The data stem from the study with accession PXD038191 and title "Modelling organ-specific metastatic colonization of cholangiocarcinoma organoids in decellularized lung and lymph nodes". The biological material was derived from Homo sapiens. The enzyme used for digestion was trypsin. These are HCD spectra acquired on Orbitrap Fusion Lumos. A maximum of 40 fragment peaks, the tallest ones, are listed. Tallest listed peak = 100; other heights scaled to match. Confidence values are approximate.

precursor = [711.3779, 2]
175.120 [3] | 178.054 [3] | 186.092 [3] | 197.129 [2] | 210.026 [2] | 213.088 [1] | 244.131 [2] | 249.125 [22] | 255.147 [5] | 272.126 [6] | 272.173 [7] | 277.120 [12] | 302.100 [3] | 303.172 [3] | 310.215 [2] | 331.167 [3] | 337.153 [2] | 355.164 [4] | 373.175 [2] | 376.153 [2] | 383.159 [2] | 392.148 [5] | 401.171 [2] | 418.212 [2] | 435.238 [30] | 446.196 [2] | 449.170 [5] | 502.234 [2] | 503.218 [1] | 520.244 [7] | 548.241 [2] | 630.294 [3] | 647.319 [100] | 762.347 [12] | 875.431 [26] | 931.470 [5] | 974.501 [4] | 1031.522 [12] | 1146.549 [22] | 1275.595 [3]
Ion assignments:
931.47,y9
197.13,b2-H2O
310.22,b3-H2O
Candidate sequences:
- ITIYPSWGAAQSK 60%
Precursor neutral mass: 1420.741 Da